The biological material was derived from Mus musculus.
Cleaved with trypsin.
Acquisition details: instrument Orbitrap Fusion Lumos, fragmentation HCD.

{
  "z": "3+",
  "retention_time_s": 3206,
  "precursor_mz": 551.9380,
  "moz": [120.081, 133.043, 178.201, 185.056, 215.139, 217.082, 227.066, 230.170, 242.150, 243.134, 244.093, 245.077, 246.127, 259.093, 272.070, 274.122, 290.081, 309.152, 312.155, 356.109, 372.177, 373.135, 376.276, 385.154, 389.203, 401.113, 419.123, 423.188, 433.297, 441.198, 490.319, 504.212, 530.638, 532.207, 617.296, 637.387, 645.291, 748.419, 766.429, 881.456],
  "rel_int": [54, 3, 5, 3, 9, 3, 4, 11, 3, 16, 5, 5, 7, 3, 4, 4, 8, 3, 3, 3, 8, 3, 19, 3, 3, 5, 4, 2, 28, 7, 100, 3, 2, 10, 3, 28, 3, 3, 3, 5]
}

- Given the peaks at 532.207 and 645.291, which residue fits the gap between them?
  Subtraction gives 113.084, which matches the residue mass of leucine or isoleucine (L/I) (113.084).

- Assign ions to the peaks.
  376.276  y(1) +K[+229.1629]
433.297  y(2) +G
490.319  y(3) +G
637.387  y(4) +F
766.429  y(5) +E
881.456  y(6) +D
243.134  b(2) +LE
372.177  b(3) +E
532.207  b(4) +C[+57.0215]
645.291  b(5) +I
748.419  y(5)-18
215.139  a(2)
504.212  a(4)
617.296  a(5)
217.082  internal DE-28
227.066  internal DE-18
242.150  internal IQ
244.093  internal QD
245.077  internal DE
246.127  internal C[+57.0215]I-28
259.093  internal EE
272.070  internal EC[+57.0215]-18
274.122  internal C[+57.0215]I
290.081  internal EC[+57.0215]
373.135  internal QDE
401.113  internal EEC[+57.0215]-18
419.123  internal EEC[+57.0215]
120.081  Imm-F
133.043  Imm-C(cam)
230.170  tag ion

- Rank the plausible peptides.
  * LEEC[+57.0215]IQDEFGGK[+229.1629] (0.99)

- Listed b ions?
  b2, b3, b4 and b5.

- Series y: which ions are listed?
  y1, y2, y3, y4, y5 and y6.